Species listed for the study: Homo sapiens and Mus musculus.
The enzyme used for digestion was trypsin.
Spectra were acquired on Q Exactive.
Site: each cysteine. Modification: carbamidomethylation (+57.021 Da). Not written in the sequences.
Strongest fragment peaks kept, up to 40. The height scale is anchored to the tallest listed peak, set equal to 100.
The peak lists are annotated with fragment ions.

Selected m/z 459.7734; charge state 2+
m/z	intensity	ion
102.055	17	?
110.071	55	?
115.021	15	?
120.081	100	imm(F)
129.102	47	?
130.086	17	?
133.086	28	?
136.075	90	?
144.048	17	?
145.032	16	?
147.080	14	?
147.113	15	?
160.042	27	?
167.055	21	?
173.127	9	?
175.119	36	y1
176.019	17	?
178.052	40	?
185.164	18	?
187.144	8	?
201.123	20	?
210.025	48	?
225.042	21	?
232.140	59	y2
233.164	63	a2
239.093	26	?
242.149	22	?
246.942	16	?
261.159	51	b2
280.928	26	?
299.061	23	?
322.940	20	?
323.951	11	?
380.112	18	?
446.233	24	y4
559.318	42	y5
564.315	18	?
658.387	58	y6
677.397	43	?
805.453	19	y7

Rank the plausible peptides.
- LFVLVDGR (0.99)

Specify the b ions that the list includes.
b2.

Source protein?
Ras and Rab interactor 3 (RIN3, Q8TB24, Homo sapiens), residues 923 to 930 (not unique: other genes encoding it, 1).